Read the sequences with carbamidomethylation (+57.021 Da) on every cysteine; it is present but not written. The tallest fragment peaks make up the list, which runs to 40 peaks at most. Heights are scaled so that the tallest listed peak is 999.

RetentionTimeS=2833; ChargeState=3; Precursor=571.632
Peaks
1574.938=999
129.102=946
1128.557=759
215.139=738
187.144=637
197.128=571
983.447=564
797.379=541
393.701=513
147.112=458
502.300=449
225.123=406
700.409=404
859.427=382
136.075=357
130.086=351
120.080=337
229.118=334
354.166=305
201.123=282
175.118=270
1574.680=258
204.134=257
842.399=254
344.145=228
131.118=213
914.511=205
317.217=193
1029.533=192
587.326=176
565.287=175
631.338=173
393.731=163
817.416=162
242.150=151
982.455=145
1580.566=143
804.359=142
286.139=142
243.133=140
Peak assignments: y1 at 147.112 | y3 at 317.217 | y5 at 502.300 | y6 at 631.338 | y8 at 859.427 | b2 at 242.150 | y1-H2O at 129.102 | y1-NH3 at 130.086 | y8-NH3 at 842.399 | b2-NH3 at 225.123 | b3-NH3 at 354.166 | internal EGV at 286.139
Putative IDs:
- IQEGVLDVNNEANGIK (90%)
Modified residues: none
Elemental formula: C72H121N21O27
Theoretical neutral mass: 1711.8741 Da
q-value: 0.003
Protein: Putative rab-2,4,14 (G4VRU0)
Position in protein: 171-186
Residues the ladder does not order: I1-Q2, E3-V8, A12-N13, G14-I15
Likely co-fragmented peptide: IDDVINAIRN, charge 2, m/z 571.81; its peaks: b2 at 229.118 | b3 at 344.145 | y5 at 587.326 | y6 at 700.409 | y9 at 1029.533

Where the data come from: The biological material was derived from Schistosoma mansoni. Protease: trypsin. Run on Q Exactive HF.